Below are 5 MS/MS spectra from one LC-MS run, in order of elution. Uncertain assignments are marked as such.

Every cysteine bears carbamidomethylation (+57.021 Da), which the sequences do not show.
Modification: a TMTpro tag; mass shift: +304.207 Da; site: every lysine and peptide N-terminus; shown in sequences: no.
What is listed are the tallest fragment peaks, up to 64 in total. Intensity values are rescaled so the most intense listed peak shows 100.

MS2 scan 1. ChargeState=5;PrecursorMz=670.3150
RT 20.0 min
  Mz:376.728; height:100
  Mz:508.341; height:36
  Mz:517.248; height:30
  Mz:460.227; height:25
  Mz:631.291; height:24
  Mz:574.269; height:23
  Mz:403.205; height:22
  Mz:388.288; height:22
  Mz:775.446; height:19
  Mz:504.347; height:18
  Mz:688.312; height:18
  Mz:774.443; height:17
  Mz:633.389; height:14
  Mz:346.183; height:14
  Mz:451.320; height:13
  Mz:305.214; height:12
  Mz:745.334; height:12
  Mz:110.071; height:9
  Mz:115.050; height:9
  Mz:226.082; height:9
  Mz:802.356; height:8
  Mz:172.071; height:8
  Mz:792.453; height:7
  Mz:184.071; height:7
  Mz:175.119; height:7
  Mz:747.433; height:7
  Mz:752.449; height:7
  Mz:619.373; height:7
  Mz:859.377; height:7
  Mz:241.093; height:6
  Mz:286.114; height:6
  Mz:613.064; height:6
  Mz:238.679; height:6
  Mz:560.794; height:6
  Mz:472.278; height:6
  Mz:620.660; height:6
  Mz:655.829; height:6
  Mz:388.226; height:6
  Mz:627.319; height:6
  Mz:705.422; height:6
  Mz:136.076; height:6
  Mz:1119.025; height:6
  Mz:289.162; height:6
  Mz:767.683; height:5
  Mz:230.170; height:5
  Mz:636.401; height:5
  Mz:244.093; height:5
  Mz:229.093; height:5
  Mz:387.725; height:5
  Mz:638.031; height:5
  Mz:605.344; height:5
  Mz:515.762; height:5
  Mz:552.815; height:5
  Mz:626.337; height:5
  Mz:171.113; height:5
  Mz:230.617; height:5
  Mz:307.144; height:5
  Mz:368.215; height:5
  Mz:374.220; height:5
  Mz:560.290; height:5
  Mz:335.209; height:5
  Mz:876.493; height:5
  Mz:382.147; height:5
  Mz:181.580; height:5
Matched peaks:
| m/z | ion |
|---|---|
| 110.071 | immonium H |
| 115.050 | GG internal |
| 136.076 | immonium Y |
| 171.113 | GI internal |
| 172.071 | GGG internal |
| 175.119 | y1+ |
| 229.093 | GGGG internal |
| 230.617 | y6++ |
| 289.162 | y3+ |
| 305.214 | cleaved tag |
| 335.209 | b3++ |
| 346.183 | y4+ |
| 376.728 | b4-H3PO4++ |
| 403.205 | y5+ |
| 460.227 | y6+ |
| 515.762 | b6-H2O++ |
| 517.248 | y7+ |
| 552.815 | b8-H3PO4++ |
| 574.269 | y8+ |
| 631.291 | y9+ |
| 688.312 | y10+ |
| 745.334 | y11+ |
| 752.449 | b4-H3PO4+ |
| 802.356 | y12+ |
| 859.377 | y13+ |
Top hit: RAHT(+79.97)PTPGIYM(+15.99)GRPTHSGGGGGGGGGGGGGGGGR
Confidence: fairly confident, 85%
Other contenders: other (doubtful, 15%)
Elemental formula: C127[13C]7H213N48[15N]2O47PS | Calculated mass: 3346.5448 Da

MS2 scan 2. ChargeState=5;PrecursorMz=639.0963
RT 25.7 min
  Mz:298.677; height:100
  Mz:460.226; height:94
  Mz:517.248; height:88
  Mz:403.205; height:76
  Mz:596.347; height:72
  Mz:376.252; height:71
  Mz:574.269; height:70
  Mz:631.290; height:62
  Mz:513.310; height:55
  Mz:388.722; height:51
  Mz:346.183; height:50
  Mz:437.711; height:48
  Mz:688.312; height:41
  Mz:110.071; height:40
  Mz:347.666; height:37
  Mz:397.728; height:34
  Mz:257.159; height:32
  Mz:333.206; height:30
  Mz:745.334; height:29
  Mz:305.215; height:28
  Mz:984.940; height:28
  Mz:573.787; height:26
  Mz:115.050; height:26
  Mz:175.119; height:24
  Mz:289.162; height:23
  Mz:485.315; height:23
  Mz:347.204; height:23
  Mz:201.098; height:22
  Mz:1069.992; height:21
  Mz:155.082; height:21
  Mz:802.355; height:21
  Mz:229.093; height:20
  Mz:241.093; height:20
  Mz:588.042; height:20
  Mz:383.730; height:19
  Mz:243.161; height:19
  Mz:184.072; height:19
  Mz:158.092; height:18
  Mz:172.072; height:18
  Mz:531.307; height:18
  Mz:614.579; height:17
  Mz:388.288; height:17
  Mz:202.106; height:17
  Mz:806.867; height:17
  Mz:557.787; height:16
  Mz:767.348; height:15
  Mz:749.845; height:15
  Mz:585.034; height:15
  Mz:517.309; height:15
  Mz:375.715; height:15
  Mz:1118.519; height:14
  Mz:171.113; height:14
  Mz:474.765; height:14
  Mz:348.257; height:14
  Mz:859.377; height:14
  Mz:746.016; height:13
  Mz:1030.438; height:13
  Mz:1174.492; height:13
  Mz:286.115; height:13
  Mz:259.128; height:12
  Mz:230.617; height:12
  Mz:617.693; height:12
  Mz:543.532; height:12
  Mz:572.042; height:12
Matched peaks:
| m/z | ion |
|---|---|
| 110.071 | immonium H |
| 115.050 | GG internal |
| 155.082 | PG internal |
| 158.092 | y1-NH3+ |
| 171.113 | GI internal |
| 172.072 | GGG internal |
| 175.119 | y1+ |
| 202.106 | y5++ |
| 229.093 | GGGG internal |
| 230.617 | y6++ |
| 257.159 | b2++ |
| 259.128 | y7++ |
| 289.162 | y3+ |
| 298.677 | b3-H3PO4++ |
| 305.215 | cleaved tag |
| 346.183 | y4+ |
| 347.204 | b4-H3PO4++ |
| 347.666 | b3++ |
| 348.257 | a1+ |
| 376.252 | b1+ |
| 397.728 | b5-H3PO4++ |
| 403.205 | y5+ |
| 437.711 | b5-H2O++ |
| 460.226 | y6+ |
| 474.765 | b7-H3PO4++ |
| 485.315 | a2+ |
| 513.310 | b2+ |
| 517.248 | y7+ |
| 531.307 | b8-H3PO4++ |
| 574.269 | y8+ |
| 596.347 | b3-H3PO4+ |
| 631.290 | y9+ |
| 688.312 | y10+ |
| 745.334 | y11+ |
| 767.348 | y28+++ |
| 802.355 | y12+ |
| 859.377 | y13+ |
| 1030.438 | y16+ |
| 1174.492 | y18+ |
Top hit: AHT(+79.97)PTPGIYM(+15.99)GRPTHSGGGGGGGGGGGGGGGGR
Confidence: confident, 99%
Elemental formula: C121[13C]7H201N44[15N]2O46PS | Calculated mass: 3190.4437 Da

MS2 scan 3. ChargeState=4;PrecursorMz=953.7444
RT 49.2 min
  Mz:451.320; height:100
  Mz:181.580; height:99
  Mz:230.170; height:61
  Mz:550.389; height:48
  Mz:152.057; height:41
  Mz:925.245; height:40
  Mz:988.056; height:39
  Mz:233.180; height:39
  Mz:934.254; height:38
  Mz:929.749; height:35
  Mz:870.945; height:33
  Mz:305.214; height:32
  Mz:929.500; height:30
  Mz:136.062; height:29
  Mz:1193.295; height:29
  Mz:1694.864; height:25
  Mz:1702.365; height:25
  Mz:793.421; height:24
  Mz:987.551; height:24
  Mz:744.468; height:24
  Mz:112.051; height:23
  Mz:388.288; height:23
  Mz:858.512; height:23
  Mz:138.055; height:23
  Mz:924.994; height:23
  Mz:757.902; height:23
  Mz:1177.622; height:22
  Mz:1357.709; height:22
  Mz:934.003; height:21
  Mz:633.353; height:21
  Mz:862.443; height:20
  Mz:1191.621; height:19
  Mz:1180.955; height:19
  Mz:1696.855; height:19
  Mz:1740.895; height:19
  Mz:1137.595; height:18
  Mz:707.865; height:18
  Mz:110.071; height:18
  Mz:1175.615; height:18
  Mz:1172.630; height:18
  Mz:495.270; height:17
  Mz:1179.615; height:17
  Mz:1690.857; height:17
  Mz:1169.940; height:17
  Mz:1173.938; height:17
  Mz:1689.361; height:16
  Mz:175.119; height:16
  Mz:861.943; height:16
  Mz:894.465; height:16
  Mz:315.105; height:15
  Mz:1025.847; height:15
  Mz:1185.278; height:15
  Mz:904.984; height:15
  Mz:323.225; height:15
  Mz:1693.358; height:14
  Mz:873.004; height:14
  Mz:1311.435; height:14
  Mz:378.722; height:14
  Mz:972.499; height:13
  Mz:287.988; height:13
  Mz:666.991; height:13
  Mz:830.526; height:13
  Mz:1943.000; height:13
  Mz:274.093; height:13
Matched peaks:
| m/z | ion |
|---|---|
| 110.071 | immonium H |
| 305.214 | cleaved tag |
| 451.320 | y1+ |
| 495.270 | b7++ |
| 550.389 | y2+ |
| 633.353 | b4+ |
| 707.865 | b12++ |
| 744.468 | y4+ |
| 858.512 | y5+ |
| 870.945 | b16-H3PO4++ |
| 972.499 | b7-NH3+ |
| 987.551 | y6+ |
| 1172.630 | y8+ |
| 1357.709 | y10+ |
| 1740.895 | b16-H3PO4+ |
Top hit: GEAAAERPGEAAVASS(+79.97)PSKANGQENGHVK
Confidence: leaning, 75%
Other contenders: GEAAAERPGEAAVAS(+79.97)SPSKANGQENGHVK (doubtful, 15%)
The doubt is over which residue is modified.

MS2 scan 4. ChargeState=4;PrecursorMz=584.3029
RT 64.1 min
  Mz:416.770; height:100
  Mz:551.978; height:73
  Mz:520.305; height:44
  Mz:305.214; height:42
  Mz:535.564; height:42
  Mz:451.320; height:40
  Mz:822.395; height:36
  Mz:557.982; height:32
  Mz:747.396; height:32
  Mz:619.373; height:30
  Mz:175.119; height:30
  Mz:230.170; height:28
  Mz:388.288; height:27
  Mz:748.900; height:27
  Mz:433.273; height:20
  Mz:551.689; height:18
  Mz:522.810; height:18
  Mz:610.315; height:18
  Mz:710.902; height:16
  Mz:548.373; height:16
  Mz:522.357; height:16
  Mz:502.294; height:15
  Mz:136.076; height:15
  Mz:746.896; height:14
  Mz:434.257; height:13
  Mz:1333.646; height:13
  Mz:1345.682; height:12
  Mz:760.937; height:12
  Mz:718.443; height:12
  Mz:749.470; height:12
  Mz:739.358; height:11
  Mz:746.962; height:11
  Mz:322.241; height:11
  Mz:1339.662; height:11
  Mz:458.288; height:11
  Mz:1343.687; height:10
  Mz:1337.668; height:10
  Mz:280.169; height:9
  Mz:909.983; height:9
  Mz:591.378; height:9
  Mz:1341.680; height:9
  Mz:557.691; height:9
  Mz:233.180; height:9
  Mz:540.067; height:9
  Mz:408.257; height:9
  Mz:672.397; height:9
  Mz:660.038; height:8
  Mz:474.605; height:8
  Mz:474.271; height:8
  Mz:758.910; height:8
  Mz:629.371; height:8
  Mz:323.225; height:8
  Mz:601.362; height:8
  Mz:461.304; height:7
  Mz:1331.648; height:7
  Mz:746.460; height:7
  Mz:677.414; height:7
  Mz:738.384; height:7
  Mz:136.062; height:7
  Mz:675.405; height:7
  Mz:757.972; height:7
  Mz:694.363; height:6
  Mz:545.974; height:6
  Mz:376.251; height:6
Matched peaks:
| m/z | ion |
|---|---|
| 136.076 | immonium Y |
| 175.119 | y1+ |
| 280.169 | y4++ |
| 305.214 | cleaved tag |
| 433.273 | b1+ |
| 502.294 | b2-H2O+ |
| 520.305 | b2+ |
| 591.378 | a3+ |
| 601.362 | b3-H2O+ |
| 619.373 | b3+ |
| 718.443 | b4+ |
Top hit: QSVVY(+79.97)GGKST(+79.97)IRDR
Confidence: doubtful, 35%
Other contenders: QSVVY(+79.97)GGKS(+79.97)TIRDR (doubtful, 35%); QSVVYGGKS(+79.97)T(+79.97)IRDR (doubtful, 20%)
The doubt is over which residue is modified.

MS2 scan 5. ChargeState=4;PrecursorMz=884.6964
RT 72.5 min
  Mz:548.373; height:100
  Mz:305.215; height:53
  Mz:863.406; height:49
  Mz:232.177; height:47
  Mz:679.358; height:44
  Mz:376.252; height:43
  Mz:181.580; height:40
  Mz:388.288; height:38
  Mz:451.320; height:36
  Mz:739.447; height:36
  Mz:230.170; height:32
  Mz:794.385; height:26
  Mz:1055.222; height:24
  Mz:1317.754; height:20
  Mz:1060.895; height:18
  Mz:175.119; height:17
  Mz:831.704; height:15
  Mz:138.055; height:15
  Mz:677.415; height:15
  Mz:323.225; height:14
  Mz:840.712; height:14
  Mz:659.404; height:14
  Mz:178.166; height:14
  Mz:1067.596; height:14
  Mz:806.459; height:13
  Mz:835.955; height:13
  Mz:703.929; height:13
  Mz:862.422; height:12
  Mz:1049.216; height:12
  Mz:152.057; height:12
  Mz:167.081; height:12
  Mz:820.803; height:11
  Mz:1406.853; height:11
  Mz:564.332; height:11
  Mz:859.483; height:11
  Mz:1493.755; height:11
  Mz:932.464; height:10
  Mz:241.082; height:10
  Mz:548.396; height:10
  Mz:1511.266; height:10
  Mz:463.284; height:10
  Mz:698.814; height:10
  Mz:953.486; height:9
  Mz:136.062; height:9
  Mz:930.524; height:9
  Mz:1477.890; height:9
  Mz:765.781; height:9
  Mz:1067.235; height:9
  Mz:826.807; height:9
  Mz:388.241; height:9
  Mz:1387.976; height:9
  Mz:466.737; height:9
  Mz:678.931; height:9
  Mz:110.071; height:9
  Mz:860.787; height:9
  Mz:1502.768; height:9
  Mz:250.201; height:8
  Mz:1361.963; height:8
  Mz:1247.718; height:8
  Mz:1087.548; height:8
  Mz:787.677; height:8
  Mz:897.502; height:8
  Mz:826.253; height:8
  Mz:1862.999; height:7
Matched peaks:
| m/z | ion |
|---|---|
| 305.215 | cleaved tag |
| 376.252 | b1+ |
| 451.320 | y1+ |
| 463.284 | b2+ |
| 548.373 | y2+ |
| 564.332 | b3+ |
| 659.404 | y3-H2O+ |
| 677.415 | y3+ |
| 679.358 | b4+ |
| 703.929 | y7++ |
| 739.447 | y8++ |
| 806.459 | y4+ |
| 859.483 | PAKEE internal |
| 862.422 | b6-H3PO4+ |
| 1406.853 | y7+ |
| 1477.890 | y8+ |
Top hit: ASTDNS(+79.97)PS(+79.97)SKAEDAPAKEEPK
Confidence: tentative, 40%
Other contenders: ASTDNS(+79.97)PSS(+79.97)KAEDAPAKEEPK (doubtful, 35%); ASTDNSPS(+79.97)S(+79.97)KAEDAPAKEEPK (doubtful, 20%)
The doubt is over which residue is modified.

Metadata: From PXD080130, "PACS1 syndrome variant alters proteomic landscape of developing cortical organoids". Derived from Homo sapiens. Sample conditions: material: cortical organoids. Proteolytic enzyme: trypsin. These are HCD spectra acquired on Orbitrap Fusion Lumos.